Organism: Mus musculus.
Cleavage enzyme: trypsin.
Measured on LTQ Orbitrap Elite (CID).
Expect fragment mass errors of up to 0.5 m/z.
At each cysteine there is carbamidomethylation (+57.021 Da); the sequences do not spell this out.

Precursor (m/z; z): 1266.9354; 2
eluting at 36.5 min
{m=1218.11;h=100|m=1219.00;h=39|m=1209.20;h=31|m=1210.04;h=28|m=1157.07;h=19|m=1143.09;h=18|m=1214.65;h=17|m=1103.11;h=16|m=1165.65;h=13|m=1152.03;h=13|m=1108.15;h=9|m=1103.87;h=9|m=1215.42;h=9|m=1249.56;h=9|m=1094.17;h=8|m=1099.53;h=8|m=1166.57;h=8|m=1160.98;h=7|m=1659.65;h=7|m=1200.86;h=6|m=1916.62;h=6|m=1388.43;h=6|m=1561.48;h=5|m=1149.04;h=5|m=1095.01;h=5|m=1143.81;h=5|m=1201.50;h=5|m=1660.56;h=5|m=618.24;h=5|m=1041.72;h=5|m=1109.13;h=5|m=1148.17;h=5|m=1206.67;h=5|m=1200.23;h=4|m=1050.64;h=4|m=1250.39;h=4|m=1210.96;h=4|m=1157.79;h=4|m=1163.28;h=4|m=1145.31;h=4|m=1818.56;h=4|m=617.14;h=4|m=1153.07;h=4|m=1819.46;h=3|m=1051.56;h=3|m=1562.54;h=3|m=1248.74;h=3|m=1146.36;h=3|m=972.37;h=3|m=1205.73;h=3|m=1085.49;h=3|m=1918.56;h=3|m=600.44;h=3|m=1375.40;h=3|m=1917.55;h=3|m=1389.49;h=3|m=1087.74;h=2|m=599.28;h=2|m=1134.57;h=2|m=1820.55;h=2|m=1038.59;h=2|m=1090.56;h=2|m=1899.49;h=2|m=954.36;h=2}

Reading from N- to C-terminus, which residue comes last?
S, that is, serine.

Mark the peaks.
599.28 b5-H2O
617.14 b5
618.24 y6-H2O
954.36 b8-H2O
972.37 b8
1038.59 y19-H3PO4++
1099.53 b19++
1103.11 y20-H3PO4++
1108.15 b20-H3PO4++
1143.09 y20-H2O++
1145.31 y10
1146.36 y10 M+1
1152.03 y20++
1157.07 b20++
1165.65 b21-H3PO4++
1209.20 y21++
1214.65 b21++
1218.11 p-H3PO4++
1375.40 y12
1388.43 b12
1389.49 b12 M+1
1561.48 y14
1562.54 y14 M+1
1659.65 b14
1660.56 b14 M+1
1818.56 y17-H3PO4
1916.62 y17
1917.55 y17 M+1

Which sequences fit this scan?
DDEKEPEEGEDDRDS[Phospho]ANGEDDS
Probability correct: 0.99

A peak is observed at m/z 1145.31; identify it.
The peak at m/z 1145.31 belongs to y10, i.e. the last 10 residues (RDSANGEDDS), charge 1+.

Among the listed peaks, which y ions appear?
y10, y12, y14, y17, y20 and y21.

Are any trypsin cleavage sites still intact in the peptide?
2, C-terminal to K4 and R13.